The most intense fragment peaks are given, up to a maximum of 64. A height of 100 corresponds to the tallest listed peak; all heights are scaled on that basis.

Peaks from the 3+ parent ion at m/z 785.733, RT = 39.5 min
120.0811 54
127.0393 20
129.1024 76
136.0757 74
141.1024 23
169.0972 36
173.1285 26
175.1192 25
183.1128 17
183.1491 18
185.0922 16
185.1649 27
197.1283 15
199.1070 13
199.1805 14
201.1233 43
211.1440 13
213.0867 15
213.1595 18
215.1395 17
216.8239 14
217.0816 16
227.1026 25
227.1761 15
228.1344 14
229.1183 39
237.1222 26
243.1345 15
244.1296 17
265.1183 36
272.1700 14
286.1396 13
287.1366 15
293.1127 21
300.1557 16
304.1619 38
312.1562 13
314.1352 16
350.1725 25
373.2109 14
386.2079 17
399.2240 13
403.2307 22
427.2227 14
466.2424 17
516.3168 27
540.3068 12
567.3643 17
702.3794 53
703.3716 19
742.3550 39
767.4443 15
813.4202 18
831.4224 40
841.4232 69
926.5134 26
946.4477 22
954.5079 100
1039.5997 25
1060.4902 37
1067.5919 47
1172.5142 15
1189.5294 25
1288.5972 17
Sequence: MVRPEEVLIVENDEGEIVRE, 99%
Modifications: none
Elemental formula: C100H167N27O36S
Share of listed intensity explained: 40%
Bonds covered: 12 of 19
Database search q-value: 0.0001
Precursor neutral mass: 2354.177 Da
Peaks accounted for:
287.14,y2-NH3
300.16,int. GEI
304.16,y2
386.21,y3-NH3
399.22,int. GEIV
403.23,y3
516.32,y4
702.38,y6
742.36,b6
831.42,y7
841.42,b7
926.51,a8
946.45,y8
954.51,b8
1039.60,a9
1060.49,y9
1067.59,b9
1172.51,y10-NH3
1189.53,y10
1288.60,y11

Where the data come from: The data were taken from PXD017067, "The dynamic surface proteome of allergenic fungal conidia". Recorded for this sample: organism: Alternaria alternata; material: resting conidia. The proteins were cleaved with trypsin. The instrument used was Q Exactive.